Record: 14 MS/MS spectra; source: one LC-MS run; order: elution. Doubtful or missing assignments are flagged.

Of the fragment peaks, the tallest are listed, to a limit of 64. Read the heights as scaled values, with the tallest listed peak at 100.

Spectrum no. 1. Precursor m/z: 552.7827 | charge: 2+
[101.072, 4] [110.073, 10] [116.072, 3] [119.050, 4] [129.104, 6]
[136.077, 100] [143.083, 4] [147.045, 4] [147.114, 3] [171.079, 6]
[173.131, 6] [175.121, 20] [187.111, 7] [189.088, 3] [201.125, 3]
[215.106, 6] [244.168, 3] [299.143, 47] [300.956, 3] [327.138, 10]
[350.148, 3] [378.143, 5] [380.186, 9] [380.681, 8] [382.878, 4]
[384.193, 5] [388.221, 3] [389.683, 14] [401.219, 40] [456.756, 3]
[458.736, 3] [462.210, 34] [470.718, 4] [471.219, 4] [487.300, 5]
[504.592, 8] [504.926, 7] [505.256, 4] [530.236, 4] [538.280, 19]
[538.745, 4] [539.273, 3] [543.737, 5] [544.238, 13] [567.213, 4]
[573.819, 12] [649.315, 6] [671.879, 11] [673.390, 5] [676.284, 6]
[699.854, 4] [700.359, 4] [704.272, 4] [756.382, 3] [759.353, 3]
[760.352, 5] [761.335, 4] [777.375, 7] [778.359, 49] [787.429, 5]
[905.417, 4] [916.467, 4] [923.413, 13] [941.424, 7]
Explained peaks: y1 147.114, y2 244.168, y4 487.300, y5 673.390, y6 787.429, y7 916.467, y7^2+ 458.736, b2 189.088, y1-H2O 129.104, b2-H2O 171.079, b8-NH3 941.424, b8-H2O^2+ 470.718, b8-NH3^2+ 471.219
Peptide: STENWSRPK
Conf.: likely, 80%

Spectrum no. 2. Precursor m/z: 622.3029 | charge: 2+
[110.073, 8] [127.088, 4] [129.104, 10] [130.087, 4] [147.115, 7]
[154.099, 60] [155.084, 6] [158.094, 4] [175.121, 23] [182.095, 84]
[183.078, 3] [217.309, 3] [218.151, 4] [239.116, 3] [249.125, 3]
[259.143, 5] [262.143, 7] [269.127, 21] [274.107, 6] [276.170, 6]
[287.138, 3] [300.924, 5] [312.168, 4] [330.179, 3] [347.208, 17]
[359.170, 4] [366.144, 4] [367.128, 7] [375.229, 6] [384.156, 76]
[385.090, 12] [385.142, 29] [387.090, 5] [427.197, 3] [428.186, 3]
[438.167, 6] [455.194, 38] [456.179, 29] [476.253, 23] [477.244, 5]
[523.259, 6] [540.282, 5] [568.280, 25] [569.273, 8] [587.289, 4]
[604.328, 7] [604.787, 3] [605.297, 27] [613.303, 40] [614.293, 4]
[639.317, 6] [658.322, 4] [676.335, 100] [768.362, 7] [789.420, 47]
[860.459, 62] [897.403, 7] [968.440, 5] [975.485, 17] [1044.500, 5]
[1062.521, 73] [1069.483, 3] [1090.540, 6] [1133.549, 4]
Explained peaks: nothing assigned
Peptide: no peptide assigned

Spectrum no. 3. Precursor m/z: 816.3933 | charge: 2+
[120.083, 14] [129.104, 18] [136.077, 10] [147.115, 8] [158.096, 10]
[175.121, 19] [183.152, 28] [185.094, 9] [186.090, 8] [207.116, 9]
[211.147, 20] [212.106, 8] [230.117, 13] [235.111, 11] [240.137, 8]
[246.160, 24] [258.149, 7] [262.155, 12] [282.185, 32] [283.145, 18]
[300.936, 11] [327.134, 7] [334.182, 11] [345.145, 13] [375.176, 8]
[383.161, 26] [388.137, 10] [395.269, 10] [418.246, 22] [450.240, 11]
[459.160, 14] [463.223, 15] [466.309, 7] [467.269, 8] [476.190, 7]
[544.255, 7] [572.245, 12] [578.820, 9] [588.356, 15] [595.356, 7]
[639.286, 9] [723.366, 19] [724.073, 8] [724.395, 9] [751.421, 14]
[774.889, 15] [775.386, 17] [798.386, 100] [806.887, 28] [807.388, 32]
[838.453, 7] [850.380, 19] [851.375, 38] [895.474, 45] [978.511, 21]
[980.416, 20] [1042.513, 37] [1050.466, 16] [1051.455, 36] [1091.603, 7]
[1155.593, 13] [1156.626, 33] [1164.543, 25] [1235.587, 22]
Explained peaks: y1 175.121, y2 262.155, y4 418.246, y6 588.356, y7 751.421, y8 838.453, y9 895.474, y10 1042.513, y11 1155.593, b2 230.117, b3 345.145, b4 476.190, y1-NH3 158.096, y10-CH4SO 978.511, y11-CH4SO 1091.603, b2-H2O 212.106, b3-H2O 327.134, b4-NH3 459.160, b5-NH3 572.245, precursor-H2O^2+ 806.887, int(YGI) 334.182, immonium Y 136.077, precursor-H2O^2+ iso1 807.388
Peptide: QTDMIM(ox)GSYGIGVSR isolated at M+1
Conf.: near certain, 99%

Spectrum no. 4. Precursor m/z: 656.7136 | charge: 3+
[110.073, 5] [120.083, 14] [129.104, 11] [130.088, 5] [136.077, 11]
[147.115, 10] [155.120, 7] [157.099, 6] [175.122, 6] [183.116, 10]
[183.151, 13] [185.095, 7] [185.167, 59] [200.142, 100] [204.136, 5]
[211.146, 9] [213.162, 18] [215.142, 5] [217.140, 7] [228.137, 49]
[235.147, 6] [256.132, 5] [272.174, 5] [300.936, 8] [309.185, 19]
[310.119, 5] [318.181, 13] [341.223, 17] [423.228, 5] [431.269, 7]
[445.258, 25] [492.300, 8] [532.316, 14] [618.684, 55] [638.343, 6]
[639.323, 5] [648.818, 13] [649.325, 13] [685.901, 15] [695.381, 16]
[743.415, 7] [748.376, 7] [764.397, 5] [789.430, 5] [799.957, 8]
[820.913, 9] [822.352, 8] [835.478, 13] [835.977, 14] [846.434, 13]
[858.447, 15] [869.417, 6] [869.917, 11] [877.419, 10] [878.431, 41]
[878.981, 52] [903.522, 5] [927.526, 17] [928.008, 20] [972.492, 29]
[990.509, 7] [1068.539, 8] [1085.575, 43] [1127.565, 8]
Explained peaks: y1 147.115, y3 423.228, y5 649.325, y11^2+ 685.901, y12^2+ 743.415, y13^2+ 799.957, y14^2+ 835.478, y16^2+ 927.526, y16^3+ 618.684, b2 211.146, y1-H2O 129.104, y1-NH3 130.088, a2 183.151, immonium F 120.083, y14^2+ iso1 835.977
Peptide: LPSALDNRPLKLPEFEK isolated at M+1
Conf.: near certain, 99%

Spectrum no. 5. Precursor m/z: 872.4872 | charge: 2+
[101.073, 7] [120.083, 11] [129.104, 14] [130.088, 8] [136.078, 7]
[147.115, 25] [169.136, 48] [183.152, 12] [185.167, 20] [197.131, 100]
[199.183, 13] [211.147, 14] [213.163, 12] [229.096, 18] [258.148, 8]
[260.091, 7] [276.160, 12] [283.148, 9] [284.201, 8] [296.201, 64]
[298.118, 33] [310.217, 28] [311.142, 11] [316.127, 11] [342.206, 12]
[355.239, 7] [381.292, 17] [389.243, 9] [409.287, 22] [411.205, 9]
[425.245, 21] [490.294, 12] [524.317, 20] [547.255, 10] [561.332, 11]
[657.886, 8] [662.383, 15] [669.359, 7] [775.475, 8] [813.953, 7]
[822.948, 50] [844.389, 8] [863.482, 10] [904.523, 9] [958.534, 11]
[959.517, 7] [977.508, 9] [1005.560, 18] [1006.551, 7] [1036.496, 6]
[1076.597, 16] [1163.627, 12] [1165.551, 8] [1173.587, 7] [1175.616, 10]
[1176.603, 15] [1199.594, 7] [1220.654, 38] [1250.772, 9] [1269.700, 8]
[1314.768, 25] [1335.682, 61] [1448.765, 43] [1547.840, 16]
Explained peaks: y1 147.115, y2 276.160, y3 389.243, y4 490.294, y5 561.332, y6 662.383, y9 1005.560, y10 1076.597, y11 1163.627, y12 1220.654, y13 1335.682, y14 1448.765, y15 1547.840, y16^2+ 822.948, b2 197.131, b3 296.201, b4 409.287, b5 524.317, y1-H2O 129.104, y1-NH3 130.088, y2-H2O 258.148, a2 169.136, a4 381.292, precursor-H2O^2+ 863.482, int(VI-CO) 185.167, int(VI) 213.163, int(DGS) 260.091, int(PVI) 310.217, int(PVID) 425.245
Peptide: VPVIDGSATELTATLEK
Conf.: likely, 75%

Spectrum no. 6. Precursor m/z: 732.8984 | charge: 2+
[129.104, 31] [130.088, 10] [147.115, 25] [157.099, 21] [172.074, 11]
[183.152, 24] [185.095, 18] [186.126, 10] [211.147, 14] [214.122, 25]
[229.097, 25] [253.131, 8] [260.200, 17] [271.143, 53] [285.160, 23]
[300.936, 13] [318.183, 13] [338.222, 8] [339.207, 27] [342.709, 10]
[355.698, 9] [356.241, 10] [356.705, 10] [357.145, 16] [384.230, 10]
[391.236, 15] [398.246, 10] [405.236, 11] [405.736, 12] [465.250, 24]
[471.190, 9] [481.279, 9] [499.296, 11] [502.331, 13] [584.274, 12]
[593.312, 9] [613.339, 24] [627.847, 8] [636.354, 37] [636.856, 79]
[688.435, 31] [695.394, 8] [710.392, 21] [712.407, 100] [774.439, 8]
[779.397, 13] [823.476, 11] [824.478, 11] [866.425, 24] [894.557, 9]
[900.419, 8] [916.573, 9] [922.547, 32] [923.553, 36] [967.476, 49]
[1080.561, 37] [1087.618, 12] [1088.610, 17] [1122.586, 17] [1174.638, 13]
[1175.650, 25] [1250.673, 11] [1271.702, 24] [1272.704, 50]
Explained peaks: y1 147.115, y3 318.183, y4 465.250, y5 593.312, y6 779.397, y7 866.425, y8 967.476, y9 1080.561, y11 1250.673, b2 214.122, b3 271.143, b4 384.230, y1-H2O 129.104, y1-NH3 130.088, b3-H2O 253.131, a2 186.126, int(NGL) 285.160, int(NGLL) 398.246
Peptide: VNGLLTSWQFGNK isolated at M+1
Conf.: near certain, 99%

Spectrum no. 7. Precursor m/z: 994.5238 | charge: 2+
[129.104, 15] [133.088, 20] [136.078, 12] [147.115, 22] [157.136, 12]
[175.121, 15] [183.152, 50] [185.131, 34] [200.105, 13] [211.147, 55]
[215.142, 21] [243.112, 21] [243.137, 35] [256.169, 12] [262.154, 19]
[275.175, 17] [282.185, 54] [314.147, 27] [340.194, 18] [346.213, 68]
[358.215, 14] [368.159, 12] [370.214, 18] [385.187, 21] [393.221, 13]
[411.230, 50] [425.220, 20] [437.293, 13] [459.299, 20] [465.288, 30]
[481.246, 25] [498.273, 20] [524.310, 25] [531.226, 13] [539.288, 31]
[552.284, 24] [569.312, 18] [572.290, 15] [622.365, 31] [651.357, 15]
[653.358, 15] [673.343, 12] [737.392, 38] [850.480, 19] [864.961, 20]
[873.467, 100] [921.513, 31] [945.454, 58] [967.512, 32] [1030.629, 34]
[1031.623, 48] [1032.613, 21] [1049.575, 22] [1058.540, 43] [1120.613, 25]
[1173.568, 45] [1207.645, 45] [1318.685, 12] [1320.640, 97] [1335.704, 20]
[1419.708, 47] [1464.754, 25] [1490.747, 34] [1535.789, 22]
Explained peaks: y1 147.115, y2 275.175, y3 346.213, y4 459.299, y5 622.365, y6 737.392, y7 850.480, y8 921.513, y9 1049.575, y10 1120.613, y11 1207.645, y12 1335.704, y13 1464.754, y14 1535.789, y16^2+ 873.467, b2 243.137, b3 340.194, b5 524.310, b6 653.358, y1-H2O 129.104, y12-NH3 1318.685, y16-NH3^2+ 864.961, a2 215.142, int(PLA) 282.185, int(EPLA) 411.230, int(PLAEQ) 539.288, immonium Y 136.078
Peptide: IEPLAEQSAQAIDYIAQK
Conf.: very likely, 90%

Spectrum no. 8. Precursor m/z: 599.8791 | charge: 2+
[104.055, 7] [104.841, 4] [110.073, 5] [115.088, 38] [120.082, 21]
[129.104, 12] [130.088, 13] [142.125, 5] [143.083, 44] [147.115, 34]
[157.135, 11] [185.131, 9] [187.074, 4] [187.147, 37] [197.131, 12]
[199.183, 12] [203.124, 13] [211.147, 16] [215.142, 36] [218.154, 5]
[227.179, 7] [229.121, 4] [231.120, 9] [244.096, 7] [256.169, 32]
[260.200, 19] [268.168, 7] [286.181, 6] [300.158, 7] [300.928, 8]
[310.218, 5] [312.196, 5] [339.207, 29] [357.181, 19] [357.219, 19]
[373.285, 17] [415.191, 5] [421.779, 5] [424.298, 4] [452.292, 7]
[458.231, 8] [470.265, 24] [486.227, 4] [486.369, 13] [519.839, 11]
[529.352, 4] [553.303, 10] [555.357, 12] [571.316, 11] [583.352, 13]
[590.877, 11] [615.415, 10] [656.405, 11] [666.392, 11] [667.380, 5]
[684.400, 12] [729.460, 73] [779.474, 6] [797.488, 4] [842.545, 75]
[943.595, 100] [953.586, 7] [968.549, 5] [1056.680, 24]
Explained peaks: y1 147.115, y2 260.200, y3 373.285, y4 486.369, y5 615.415, y6 729.460, y7 842.545, y7^2+ 421.779, y8 943.595, y9 1056.680, b2 143.083, b3 256.169, b4 357.219, y1-H2O 129.104, y1-NH3 130.088, y9-H2O^2+ 519.839, y10-H2O^2+ 555.357, b4-H2O 339.207, b5-H2O 452.292, a2 115.088, precursor-H2O^2+ 590.877, int(AL-CO) 157.135, int(AL) 185.131, int(LT-CO) 187.147, int(LT-H2O) 197.131, int(LL-CO) 199.183, int(LT) 215.142, int(LL) 227.179, int(NE) 244.096, int(ALT-H2O) 268.168, int(ALT) 286.181, int(INE) 357.181, int(TINE) 458.231, int(INEL) 470.265
Peptide: AALTINELLIK
Conf.: near certain, 99%

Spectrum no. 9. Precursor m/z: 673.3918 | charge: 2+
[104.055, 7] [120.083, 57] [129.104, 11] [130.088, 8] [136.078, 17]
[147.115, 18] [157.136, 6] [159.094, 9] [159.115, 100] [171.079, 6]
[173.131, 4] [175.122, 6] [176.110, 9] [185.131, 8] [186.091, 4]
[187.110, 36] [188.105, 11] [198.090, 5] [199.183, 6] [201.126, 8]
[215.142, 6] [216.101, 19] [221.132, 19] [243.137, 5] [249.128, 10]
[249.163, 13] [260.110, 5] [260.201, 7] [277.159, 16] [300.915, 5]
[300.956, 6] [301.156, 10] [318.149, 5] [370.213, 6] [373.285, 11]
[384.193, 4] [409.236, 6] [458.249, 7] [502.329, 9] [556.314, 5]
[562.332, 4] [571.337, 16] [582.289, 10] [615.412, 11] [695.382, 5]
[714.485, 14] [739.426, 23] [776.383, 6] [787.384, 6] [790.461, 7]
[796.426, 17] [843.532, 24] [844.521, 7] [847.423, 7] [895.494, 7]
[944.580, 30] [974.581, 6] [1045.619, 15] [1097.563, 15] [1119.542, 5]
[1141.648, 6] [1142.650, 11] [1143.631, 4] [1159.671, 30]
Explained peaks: y1 147.115, y2 260.201, y3 373.285, y4 502.329, y5 615.412, y6 714.485, y7 843.532, y8 944.580, y9 1045.619, y10 1159.671, b2 187.110, b3 301.156, y1-H2O 129.104, y1-NH3 130.088, y10-H2O 1141.648, y10-NH3 1142.650, y10-H2O^2+ 571.337, b4-H2O 384.193, a2 159.115, int(NT-CO) 188.105, int(NT-H2O) 198.090, int(LE-CO) 215.142, int(NT) 216.101, int(LE) 243.137
Peptide: SVNTTEVLELLK
Conf.: near certain, 99%

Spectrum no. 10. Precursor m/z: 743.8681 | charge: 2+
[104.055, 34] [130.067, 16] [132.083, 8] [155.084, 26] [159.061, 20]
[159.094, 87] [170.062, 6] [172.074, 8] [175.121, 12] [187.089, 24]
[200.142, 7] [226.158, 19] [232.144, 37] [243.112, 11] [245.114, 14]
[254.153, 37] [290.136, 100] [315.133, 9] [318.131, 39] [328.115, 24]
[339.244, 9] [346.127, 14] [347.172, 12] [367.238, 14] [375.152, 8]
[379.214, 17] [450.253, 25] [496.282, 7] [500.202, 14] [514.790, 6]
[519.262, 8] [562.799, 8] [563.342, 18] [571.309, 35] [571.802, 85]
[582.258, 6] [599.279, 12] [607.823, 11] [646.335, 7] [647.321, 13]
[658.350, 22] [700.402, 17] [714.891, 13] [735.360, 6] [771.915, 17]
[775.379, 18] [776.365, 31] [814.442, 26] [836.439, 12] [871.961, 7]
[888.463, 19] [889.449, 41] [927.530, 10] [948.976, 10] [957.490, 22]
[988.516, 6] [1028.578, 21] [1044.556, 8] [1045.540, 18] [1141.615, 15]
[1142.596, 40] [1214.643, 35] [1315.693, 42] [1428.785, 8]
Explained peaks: y1 175.121, y2 232.144, y6 646.335, y7 775.379, y8 888.463, y10 1044.556, y11 1141.615, y11^2+ 571.309, b2 346.127, b4 500.202, y11-NH3^2+ 562.799, b2-H2O 328.115, a2 318.131, precursor-NH3^2+ 735.360, int(ANG) 243.112, int(PGV) 254.153, int(PGVI) 367.238, int(PGVIE) 496.282, immonium M 104.055, immonium W 159.094
Peptide: (fo)-MWPGVIEQTANGR
Conf.: likely, 80%

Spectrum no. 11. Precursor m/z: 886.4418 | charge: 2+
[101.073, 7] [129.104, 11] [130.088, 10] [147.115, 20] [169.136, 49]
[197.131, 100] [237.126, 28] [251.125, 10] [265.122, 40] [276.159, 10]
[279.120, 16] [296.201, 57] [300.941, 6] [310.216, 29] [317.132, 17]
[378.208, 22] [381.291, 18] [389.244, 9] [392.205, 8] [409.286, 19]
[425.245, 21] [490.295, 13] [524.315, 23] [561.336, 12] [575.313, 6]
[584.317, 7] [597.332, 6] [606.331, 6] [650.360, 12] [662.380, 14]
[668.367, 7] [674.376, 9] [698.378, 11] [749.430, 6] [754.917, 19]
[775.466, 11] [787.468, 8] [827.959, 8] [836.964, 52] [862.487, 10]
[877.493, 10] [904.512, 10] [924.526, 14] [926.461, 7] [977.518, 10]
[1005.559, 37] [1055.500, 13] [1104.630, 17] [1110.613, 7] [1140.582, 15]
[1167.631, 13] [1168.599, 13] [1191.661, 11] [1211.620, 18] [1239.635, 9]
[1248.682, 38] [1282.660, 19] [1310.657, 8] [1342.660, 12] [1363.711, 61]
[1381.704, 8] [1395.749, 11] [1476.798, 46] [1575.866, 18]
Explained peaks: y8 862.487, y9 977.518, y10 1140.582, y11 1211.620, y12 1342.660, b3 317.132, immonium Q 101.073
Peptide: MGQLMAYDGFLEGIAR
Conf.: very likely, 85%

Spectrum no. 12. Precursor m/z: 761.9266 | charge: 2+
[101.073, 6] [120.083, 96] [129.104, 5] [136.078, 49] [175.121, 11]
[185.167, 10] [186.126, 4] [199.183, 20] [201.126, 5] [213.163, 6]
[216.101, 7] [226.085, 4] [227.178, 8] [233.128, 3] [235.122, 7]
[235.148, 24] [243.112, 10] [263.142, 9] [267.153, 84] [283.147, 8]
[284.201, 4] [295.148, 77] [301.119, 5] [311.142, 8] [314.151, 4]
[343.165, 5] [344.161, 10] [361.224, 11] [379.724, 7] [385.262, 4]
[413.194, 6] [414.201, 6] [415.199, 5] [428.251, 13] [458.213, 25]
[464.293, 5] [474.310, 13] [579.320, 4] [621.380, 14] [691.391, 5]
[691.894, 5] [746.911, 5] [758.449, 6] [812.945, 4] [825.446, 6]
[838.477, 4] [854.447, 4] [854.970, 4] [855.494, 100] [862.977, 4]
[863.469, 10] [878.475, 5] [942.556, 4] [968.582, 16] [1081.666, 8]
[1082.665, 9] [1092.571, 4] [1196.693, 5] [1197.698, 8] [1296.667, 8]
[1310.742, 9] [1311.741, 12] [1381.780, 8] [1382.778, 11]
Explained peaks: y4 464.293, y5 579.320, y8 878.475, y10 1092.571, y12 1296.667, b2 227.178, b3 284.201, y1-H2O 129.104, a2 199.183, immonium F 120.083
Peptide: IIGFDVDLAN(deam)AVFK
Conf.: toss-up, 55%

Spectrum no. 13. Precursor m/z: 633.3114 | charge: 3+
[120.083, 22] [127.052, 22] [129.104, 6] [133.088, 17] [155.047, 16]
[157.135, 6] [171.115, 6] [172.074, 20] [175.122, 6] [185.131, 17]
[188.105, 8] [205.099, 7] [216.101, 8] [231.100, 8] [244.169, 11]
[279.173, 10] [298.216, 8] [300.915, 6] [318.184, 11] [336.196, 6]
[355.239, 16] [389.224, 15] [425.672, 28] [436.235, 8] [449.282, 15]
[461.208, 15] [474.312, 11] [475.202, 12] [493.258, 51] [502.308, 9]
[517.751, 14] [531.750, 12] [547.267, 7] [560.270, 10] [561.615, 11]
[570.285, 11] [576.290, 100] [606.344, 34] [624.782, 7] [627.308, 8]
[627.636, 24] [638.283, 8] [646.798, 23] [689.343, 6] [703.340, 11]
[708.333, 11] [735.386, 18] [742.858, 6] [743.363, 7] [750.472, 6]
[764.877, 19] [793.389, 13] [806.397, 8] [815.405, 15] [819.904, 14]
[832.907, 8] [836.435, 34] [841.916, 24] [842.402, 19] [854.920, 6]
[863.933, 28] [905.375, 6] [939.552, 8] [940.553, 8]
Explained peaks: y1 175.122, y4 436.235, y5 493.258, y6 606.344, y7 735.386, y8 836.435, y13^2+ 708.333, y14^2+ 764.877, y15^2+ 815.405, y16^2+ 863.933, y16^3+ 576.290, b2 172.074, y15-H2O^2+ 806.397, y16-H2O^2+ 854.920, b2-NH3 155.047, precursor-H2O^3+ 627.308, precursor-NH3^3+ 627.636, immonium F 120.083
Peptide: GNPTLEAEVITELGGFGR, carrying a calcium ion in place of two protons (+37.947 Da) at an undetermined site
Conf.: very likely, 90%

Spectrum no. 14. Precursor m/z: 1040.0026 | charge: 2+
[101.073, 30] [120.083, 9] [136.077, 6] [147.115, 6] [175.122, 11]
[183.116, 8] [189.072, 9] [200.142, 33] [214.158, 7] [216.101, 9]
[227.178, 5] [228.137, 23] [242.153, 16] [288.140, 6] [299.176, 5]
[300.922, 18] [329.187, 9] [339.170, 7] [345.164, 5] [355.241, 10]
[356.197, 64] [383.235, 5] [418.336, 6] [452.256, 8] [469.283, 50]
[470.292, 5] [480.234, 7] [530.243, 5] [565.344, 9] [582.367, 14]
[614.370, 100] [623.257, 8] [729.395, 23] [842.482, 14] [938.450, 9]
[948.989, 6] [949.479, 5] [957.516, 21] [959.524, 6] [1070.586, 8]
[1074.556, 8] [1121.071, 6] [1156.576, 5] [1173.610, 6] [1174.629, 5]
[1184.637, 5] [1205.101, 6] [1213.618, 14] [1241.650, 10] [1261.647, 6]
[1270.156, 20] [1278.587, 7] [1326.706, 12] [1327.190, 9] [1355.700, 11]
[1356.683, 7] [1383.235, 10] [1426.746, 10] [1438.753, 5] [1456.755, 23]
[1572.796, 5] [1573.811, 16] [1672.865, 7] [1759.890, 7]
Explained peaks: y1 147.115, y8 959.524, y9 1074.556, y10 1173.610, y13 1456.755, b2 189.072, b3 288.140, b4 345.164, b6 623.257, y13-H2O 1438.753, immonium F 120.083, immonium Y 136.077
Peptide: MGVGYDPADVDNFLDD(-h2o)IIK
Conf.: long shot, 20%
Other contenders: MGVGYDPADVDNFLD(-h2o)DIIK - long shot, 20%

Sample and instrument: The sample: material: bacterial cells; medium: meat simulation medium; time: exponential growth phase. The enzyme used for digestion was trypsin. The instrument was Q Exactive HF-X, and the fragmentation method was HCD.